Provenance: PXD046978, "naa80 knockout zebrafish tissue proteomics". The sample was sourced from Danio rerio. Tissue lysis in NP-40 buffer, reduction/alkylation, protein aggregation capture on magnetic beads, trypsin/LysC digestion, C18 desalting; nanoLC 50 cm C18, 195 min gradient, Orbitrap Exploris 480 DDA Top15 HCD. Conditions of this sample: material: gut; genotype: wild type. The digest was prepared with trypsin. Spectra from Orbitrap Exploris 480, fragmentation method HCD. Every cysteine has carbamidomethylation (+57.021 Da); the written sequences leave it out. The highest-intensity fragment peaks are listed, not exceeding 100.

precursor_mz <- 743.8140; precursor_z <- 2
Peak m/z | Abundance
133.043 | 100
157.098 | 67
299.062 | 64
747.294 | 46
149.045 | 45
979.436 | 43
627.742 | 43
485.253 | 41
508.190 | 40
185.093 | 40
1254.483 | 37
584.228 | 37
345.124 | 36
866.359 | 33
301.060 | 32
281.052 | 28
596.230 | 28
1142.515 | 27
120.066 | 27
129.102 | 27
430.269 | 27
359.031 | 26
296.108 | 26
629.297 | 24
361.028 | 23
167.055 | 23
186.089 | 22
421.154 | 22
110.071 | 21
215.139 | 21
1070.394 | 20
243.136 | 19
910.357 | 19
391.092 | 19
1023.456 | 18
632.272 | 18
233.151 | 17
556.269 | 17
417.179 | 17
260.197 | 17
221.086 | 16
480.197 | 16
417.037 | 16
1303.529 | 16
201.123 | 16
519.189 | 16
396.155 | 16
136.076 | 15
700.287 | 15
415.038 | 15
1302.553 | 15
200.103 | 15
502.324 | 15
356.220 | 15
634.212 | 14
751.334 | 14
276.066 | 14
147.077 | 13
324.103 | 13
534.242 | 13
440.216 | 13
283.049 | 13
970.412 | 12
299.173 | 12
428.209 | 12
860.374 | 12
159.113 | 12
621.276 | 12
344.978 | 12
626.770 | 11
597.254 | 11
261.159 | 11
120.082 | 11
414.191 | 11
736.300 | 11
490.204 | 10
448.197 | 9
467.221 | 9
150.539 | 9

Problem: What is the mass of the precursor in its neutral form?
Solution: A neutral mass of 1485.613 Da follows from (m/z − 1.00728) × 2.

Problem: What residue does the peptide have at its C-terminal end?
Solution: The residue is threonine (T).

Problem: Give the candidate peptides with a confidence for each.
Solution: SPCYIDKDCDLT
Probability: 0.99
Also possible: n/a

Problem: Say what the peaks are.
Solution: {"y1": 120.066, "imm(C(cam))": 133.043, "imm(Y)": 136.076, "a2": 157.098, "b2": 185.093, "y2-H2O": 215.139, "y2": 233.151, "b3": 345.124, "internal-DCD": 391.092, "internal-PCY": 421.154, "a4": 480.197, "b4": 508.190, "internal-DKDC": 519.189, "internal-PCYI": 534.242, "b5": 621.276, "b10(2+)": 627.742, "y11(2+)": 700.287, "b6": 736.300, "y6": 751.334, "y7": 866.359, "b8": 979.436, "y9": 1142.515, "b10": 1254.483, "y10": 1302.553}

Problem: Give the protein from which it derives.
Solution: Aldehyde dehydrogenase family 3 member A2b isoform X1 (aldh3a2b, A0AC58I8M7), residues 215 to 226.

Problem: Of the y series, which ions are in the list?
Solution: y1, y2, y6, y7, y9, y10 and y11.

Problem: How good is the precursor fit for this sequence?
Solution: The expected m/z is 743.8131, making the error +1.3 ppm.

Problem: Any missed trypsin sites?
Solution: No cut occurred after K7, so the count is 1.